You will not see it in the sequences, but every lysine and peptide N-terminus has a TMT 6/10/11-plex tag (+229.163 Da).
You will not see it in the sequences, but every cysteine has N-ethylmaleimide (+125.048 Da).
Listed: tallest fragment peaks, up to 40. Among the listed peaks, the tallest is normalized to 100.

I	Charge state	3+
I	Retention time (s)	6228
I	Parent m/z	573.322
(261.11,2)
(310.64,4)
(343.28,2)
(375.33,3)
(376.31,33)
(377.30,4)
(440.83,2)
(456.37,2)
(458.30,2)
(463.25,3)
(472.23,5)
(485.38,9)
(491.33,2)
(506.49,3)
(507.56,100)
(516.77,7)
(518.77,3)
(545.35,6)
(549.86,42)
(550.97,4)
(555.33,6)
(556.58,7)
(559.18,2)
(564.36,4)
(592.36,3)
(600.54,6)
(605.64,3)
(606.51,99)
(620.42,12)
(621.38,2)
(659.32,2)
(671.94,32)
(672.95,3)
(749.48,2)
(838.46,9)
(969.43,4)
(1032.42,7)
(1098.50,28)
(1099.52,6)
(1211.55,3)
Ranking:
1. LLGPCMEIMK - 0.99
Modified residues: only the fixed ones | Formula: C71[13C]8H134N14[15N]2O19S3 | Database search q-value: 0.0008 | Protein match: cAMP-dependent protein kinase type II-beta regulatory subunit (Prkar2b, P31324) | Order not shown by the fragments: G3-C5
Annotation: 507.56 = y2, 606.51 = b8(2+), 549.86 = b7(2+), 376.31 = y1, 671.94 = b9(2+), 1098.50 = b7, 620.42 = y3, 838.46 = b5, 485.38 = a3 or b6(2+), 1099.52 = b7 13C, 969.43 = b6, 377.30 = y1 13C, 310.64 = y3(2+), 1211.55 = b8, 592.36 = b4-18, 375.33 = y4(2+), 749.48 = y4, 343.28 = b1, 456.37 = b2, 621.38 = y3 13C

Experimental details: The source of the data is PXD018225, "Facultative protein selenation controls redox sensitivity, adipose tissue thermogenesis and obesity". Species of origin: Mus musculus. Digested with trypsin. Fragmentation: CID; instrument: LTQ Orbitrap Velos. Fragment tolerance: 0.5 m/z.